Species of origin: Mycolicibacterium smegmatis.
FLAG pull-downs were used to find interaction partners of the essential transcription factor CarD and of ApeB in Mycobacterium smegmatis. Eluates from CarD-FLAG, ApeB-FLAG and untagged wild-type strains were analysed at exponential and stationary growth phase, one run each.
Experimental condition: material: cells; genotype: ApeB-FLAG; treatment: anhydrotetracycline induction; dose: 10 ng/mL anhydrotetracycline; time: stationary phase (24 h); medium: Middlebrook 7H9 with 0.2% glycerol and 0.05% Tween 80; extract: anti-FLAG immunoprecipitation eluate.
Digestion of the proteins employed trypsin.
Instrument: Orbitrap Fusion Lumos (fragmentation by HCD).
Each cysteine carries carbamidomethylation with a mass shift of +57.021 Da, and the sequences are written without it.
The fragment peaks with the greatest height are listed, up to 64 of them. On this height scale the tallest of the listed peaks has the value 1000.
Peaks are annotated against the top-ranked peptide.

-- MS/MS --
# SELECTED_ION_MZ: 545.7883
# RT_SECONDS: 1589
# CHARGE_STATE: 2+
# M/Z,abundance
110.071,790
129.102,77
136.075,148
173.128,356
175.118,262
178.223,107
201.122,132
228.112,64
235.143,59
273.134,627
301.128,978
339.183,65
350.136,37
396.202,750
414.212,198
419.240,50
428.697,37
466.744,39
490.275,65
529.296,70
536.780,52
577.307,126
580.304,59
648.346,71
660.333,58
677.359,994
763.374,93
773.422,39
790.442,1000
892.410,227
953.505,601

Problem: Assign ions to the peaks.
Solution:
175.12 y1 +R
580.30 y4 +IYE
677.36 y5 +P
339.18 y5++
790.44 y6 +L
953.51 y7 +Y
301.13 b2 +HY
414.21 b3 +L
660.33 y5-NH3
773.42 y6-NH3
396.20 b3-H2O
273.13 a2
536.78 parent-H2O++
110.07 imm. H
136.08 imm. Y

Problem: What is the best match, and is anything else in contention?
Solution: HYLPIYER
ID confidence: 99%
Probable second peptide in the scan: TVEDASAPFR, charge 2, m/z 546.77; its peaks: b2 201.12, y3 419.24, y4 490.28, y5 577.31, y6 648.35, y7 763.37, y8 892.41